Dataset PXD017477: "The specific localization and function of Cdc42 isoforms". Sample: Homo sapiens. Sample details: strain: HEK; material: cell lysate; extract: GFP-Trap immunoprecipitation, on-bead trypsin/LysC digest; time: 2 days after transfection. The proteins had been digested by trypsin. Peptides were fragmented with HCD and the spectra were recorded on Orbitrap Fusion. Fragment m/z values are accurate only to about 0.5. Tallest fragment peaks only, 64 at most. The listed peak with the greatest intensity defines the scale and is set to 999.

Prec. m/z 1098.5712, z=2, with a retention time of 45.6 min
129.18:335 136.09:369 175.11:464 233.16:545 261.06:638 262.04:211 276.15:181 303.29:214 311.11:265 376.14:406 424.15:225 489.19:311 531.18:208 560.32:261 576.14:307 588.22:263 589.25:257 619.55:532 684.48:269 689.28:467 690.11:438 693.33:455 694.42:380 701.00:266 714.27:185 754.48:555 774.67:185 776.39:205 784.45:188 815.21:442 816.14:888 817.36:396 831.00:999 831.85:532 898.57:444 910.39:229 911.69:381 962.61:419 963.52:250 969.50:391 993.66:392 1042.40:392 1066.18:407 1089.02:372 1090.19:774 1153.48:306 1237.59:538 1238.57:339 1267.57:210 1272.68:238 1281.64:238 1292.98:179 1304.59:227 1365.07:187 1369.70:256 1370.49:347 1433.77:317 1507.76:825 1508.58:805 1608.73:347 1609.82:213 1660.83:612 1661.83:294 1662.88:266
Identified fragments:
y1 +R	175.11
y2 +T	276.15
y7	898.57
y8 +A	969.50
y10 +AL	1153.48
y11 +Q	1281.64
y13 +PE	1507.76
y13++	754.48
y14 +T	1608.73
y17++ +YDV	993.66
b4	489.19
b5 +V	588.22
b6 +T	689.28
a5	560.32
immonium Y	136.09
y13 13C	1508.58
y14 13C	1609.82
Best match: LPYDVTPEQALAHEEVKTR
Confidence: 0.99
Elemental formula: C97H154N26O32
Theoretical neutral mass: 2195.1222 Da
Backbone bonds with an ion: 10 of 18
Taxon: Homo sapiens
Measured neutral mass: 2195.128 Da